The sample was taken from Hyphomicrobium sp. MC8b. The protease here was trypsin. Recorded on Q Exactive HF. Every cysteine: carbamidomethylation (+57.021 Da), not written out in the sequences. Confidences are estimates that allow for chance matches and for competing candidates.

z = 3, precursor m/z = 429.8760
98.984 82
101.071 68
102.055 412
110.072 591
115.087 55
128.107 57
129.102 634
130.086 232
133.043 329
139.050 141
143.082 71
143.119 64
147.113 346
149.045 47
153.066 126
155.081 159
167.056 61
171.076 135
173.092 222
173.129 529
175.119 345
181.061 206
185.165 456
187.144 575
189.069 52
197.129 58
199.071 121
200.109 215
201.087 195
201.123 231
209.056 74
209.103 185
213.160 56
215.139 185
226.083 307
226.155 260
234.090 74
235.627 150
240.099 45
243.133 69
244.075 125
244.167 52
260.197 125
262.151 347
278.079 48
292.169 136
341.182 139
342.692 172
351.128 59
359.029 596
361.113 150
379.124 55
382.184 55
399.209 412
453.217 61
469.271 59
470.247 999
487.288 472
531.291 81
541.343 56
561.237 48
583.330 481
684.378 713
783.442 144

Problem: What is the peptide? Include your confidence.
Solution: ENCTVTIAHSR, 99%

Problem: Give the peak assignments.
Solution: 102.055: a1 | 110.072: imm H | 133.043: imm C(cam) | 173.129: int(TV-CO) | 175.119: y1 | 187.144: int(TI-CO) | 197.129: int(TI-H2O) | 200.109: y3²⁺ | 201.123: int(TV) | 209.103: int(AH) | 215.139: int(TI) | 226.083: b2-H2O | 235.627: y4²⁺ | 262.151: y2 | 292.169: y5²⁺ | 342.692: y6²⁺ | 382.184: y3-NH3 | 399.209: y3 | 453.217: y4-NH3 | 470.247: y4 | 583.330: y5 | 684.378: y6 | 783.442: y7

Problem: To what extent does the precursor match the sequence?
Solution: Theoretical m/z 429.8752; mass error +1.9 ppm.

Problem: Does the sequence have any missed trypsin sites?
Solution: The peptide contains none.